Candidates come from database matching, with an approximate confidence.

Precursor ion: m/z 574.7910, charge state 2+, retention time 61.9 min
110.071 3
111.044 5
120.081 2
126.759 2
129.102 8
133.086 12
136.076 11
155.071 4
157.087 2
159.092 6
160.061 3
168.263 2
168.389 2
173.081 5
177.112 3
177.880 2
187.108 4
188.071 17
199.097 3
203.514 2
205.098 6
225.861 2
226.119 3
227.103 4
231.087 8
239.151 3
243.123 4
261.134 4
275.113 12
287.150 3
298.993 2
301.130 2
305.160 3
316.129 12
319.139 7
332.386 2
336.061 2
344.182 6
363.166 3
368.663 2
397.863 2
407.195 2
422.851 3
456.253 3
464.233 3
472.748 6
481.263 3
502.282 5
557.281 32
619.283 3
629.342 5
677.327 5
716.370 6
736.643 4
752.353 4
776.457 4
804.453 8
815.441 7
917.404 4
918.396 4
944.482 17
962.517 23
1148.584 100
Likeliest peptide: KSLYHSVEW - near certain, 98%
Modifications: none
Monoisotopic mass: 1147.5662 Da
Error: +1.1 ppm
Share of listed intensity explained: 18%
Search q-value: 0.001
Precursor neutral mass: 1147.567 Da
Residues the ladder does not order: K1-H5
Fragment annotation:
mz,ion
944.482,b8+
316.129,y2-H2O+
136.076,immonium Y
815.441,b7+
472.748,b8++
205.098,y1+
716.370,b6+
159.092,immonium W
629.342,b5+
464.233,b8-NH3++
110.071,immonium H

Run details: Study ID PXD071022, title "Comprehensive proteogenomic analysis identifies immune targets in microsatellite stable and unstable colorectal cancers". Biological source: Homo sapiens. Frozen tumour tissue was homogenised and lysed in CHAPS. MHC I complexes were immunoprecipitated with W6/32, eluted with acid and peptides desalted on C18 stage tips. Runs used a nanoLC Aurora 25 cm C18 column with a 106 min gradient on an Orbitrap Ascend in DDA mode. Sample details: material: primary tumor tissue (colon); clinical group: colorectal adenocarcinoma; extract: HLA class I peptides (W6/32 immunoprecipitation). Enzyme field: none; sample not digested. The measurements were made on Orbitrap Ascend.